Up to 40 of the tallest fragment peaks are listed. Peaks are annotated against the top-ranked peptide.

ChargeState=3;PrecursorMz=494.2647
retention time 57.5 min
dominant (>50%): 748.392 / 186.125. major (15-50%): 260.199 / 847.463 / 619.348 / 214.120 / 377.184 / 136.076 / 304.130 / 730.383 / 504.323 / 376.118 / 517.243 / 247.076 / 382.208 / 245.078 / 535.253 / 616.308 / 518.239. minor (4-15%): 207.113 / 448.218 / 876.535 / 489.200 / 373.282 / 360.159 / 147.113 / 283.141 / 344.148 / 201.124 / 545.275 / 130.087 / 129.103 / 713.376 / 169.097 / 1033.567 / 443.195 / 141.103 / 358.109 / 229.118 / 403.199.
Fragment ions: 147.113 is y1 +K | 260.199 is y2 +L | 373.282 is y3 +I | 504.323 is y4 +M | 619.348 is y5 +D | 748.392 is y6 +E | 847.463 is y7 +V | 1033.567 is y9 +SV | 214.120 is b2 +NV | 377.184 is b3 +Y | 448.218 is b4 +A | 535.253 is b5 +S | 129.103 is y1-H2O | 130.087 is y1-NH3 | 730.383 is y6-H2O | 360.159 is b3-NH3 | 517.243 is b5-H2O | 616.308 is b6-H2O | 186.125 is a2 | 201.124 is internal-VE-CO | 229.118 is internal-VE | 245.078 is internal-ED | 247.076 is internal-DM | 344.148 is internal-VED | 358.109 is internal-EDM-H2O | 376.118 is internal-EDM | 489.200 is internal-EDMI | 136.076 is imm. Y
Peptide: NVYASVVEDMILK
Probability correct: 99%
Other possibilities: none
Modifications: none
Elemental formula: C66H109N15O21S
Calculated mass: 1479.7643 Da
Matched intensity: 83%
Bonds covered: 11 of 12
From protein: YEATS domain-containing protein 2 (YEATS2, Q9ULM3)
Order taken from the database: N1-V2

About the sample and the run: Derived from Homo sapiens. Digestion was done with trypsin. These are HCD spectra.